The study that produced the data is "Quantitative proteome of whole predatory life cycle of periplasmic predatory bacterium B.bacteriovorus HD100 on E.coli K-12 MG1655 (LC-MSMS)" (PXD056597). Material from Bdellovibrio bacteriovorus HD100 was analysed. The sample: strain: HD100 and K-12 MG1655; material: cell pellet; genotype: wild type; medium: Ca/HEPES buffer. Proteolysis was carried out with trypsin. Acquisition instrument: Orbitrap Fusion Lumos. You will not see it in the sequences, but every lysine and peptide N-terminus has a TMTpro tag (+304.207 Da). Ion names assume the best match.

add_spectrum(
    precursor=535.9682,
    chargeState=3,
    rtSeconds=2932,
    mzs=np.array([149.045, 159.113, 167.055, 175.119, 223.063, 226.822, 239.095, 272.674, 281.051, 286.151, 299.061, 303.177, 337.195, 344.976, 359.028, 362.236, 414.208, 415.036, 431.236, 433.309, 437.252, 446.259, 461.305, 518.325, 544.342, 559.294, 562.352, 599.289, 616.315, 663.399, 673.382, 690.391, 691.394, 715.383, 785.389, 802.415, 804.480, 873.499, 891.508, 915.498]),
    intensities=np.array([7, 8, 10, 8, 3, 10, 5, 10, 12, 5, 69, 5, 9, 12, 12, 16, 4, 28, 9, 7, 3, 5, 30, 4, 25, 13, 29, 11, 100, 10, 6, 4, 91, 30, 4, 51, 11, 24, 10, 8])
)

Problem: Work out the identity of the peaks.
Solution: y1 = 175.119, y2 = 303.177, y3 = 431.236, y4 = 559.294, y5 = 616.315, y6 = 715.383, y7 = 802.415, y8 = 915.498, b1 = 362.236, b2 = 461.305, b3 = 562.352, b4 = 691.394, b5 = 804.480, b6 = 891.508, y2-NH3 = 286.151, y3-NH3 = 414.208, y5-NH3 = 599.289, y7-NH3 = 785.389, b3-H2O = 544.342, b4-H2O = 673.382, b6-H2O = 873.499, a2 = 433.309, a4 = 663.399

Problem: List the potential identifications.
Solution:
#1 GVTELSVGQQQR (0.99)

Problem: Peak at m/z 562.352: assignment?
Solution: The peak at m/z 562.352 comes from b3, that is, the first 3 residues (GVT), charge 1+.

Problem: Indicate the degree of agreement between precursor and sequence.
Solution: The calculated value is m/z 535.9675, and the resulting error is +1.3 ppm.

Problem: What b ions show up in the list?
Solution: b1, b2, b3, b4, b5 and b6.

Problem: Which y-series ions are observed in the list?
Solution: y1, y2, y3, y4, y5, y6, y7 and y8.